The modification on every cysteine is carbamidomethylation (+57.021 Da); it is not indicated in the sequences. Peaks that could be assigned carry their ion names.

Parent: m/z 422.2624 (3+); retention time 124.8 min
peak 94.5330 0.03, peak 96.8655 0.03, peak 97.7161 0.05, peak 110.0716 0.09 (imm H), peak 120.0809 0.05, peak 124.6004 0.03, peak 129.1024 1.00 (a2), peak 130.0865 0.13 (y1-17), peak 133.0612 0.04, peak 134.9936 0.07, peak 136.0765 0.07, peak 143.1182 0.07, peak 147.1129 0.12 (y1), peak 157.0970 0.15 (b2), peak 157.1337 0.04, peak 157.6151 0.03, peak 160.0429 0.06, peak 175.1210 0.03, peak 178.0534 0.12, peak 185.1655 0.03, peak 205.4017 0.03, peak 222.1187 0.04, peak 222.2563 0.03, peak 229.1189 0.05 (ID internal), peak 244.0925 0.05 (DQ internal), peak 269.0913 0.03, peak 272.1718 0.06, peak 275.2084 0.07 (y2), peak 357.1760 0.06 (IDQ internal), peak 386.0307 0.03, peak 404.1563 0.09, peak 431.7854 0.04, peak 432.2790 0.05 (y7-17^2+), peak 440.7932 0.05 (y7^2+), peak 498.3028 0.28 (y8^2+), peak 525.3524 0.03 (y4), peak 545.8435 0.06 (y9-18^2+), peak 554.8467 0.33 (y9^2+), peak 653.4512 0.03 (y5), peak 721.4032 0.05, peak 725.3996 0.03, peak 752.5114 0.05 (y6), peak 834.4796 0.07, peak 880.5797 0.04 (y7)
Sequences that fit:
* GVIDQVKHIKK (very strong)
Modified residues: none; Share of listed intensity explained: 68%; Backbone bonds with an ion: 8 of 10; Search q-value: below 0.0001; Organism: Staphylococcus aureus; Observed mass: 1263.765 Da

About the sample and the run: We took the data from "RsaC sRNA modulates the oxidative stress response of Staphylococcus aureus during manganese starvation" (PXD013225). Organism of origin: Staphylococcus aureus. Sample details: material: cytoplasmic proteins; method: label-free nanoLC-MS/MS. The digest was prepared with trypsin.